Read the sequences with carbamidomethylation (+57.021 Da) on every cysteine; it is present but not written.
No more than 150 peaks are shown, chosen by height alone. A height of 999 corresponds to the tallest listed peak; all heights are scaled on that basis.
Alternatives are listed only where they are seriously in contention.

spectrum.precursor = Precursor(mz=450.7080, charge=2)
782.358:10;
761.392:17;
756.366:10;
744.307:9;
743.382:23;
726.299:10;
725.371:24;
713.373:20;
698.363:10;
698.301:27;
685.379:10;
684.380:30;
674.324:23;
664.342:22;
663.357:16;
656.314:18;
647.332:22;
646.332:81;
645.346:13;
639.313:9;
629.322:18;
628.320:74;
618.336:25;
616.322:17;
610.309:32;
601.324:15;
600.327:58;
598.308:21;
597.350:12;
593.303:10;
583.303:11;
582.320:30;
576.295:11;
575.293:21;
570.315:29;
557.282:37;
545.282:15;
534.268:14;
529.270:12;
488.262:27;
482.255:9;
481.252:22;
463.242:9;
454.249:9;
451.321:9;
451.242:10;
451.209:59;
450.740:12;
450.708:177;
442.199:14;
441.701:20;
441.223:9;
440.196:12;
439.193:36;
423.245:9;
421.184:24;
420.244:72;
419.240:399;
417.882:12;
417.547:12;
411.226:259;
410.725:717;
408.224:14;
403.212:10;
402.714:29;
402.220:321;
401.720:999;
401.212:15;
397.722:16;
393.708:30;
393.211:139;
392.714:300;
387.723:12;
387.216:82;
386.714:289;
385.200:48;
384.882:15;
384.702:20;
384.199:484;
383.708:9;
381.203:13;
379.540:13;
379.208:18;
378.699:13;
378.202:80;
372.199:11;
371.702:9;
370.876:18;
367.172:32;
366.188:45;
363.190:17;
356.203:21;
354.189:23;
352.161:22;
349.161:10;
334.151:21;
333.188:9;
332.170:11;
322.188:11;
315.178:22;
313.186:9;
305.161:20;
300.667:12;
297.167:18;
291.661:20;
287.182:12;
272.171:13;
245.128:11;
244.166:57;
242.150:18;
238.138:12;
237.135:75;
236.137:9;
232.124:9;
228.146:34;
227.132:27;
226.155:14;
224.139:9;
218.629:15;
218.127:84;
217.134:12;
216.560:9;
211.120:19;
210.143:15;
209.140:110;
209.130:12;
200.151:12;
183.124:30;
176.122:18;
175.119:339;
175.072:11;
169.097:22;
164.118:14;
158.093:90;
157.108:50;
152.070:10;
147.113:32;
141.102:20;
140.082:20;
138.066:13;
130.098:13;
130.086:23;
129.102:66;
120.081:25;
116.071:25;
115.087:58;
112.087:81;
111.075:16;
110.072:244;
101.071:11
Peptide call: not identified

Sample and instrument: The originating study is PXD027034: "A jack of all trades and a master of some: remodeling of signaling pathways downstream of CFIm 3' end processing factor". Species of origin: Homo sapiens. Sample conditions: material: cultured cells (cell line). Measured on Q Exactive HF.